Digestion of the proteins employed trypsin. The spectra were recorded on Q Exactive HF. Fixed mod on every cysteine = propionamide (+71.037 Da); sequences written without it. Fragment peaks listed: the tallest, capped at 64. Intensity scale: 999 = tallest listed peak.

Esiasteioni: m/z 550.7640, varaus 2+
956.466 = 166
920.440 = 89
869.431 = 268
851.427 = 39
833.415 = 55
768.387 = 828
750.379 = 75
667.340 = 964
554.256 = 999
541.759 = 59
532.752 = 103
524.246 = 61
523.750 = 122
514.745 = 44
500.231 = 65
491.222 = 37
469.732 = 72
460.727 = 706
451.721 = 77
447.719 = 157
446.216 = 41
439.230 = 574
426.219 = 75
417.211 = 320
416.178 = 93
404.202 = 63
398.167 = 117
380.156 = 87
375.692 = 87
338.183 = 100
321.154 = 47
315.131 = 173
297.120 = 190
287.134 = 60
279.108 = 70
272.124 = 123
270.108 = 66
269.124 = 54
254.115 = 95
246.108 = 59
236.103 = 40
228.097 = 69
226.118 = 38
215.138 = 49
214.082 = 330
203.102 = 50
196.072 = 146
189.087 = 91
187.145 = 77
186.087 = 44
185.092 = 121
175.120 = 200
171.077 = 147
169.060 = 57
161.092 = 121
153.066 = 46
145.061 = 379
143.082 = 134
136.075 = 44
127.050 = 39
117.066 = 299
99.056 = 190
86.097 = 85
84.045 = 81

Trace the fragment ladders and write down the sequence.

Charge 2+ and m/z 550.7640 put the neutral mass of the precursor at 1099.513 Da.

The y ladder begins at 19.018 (water plus a proton) and is read from the C-terminus:
y1 175.120: +156.102 = R
y2 338.183: +163.063 = Y
y3 439.230: +101.047 = T
y4 554.256: +115.026 = D
y5 667.340: +113.084 = L/I
y6 768.387: +101.047 = T
y7 869.431: +101.044 = T
y8 956.466: +87.035 = S
The gap from the last y ion to the whole peptide (MH+) is 144.05, which corresponds to possibly G + S

Partial sequence: <144.05>STTLDTYR. L stands for leucine or isoleucine, which have the same mass.

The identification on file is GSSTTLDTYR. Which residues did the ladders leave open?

The gap of 144.05 is GS, calculated 144.053.
Whole peptide: calculated 1099.515 Da, measured 1099.513.

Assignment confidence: secure
Marked peaks: [(175.120, "y1"), (338.183, "y2"), (439.230, "y3"), (554.256, "y4"), (667.340, "y5"), (768.387, "y6"), (869.431, "y7"), (956.466, "y8"), (145.061, "b2"), (321.154, "y2-NH3"), (750.379, "y6-H2O"), (375.692, "y6-H2O^2+"), (851.427, "y7-H2O"), (426.219, "y7-H2O^2+"), (469.732, "y8-H2O^2+"), (127.050, "b2-H2O"), (214.082, "b3-H2O"), (315.131, "b4-H2O"), (416.178, "b5-H2O"), (117.066, "a2"), (541.759, "precursor-H2O^2+"), (161.092, "int(ST-CO)"), (171.077, "int(ST-H2O)"), (185.092, "int(TT-H2O)"), (187.145, "int(TL-CO)"), (189.087, "int(ST)"), (203.102, "int(TT)"), (215.138, "int(TL)"), (86.097, "L/I immonium"), (136.075, "Y immonium")]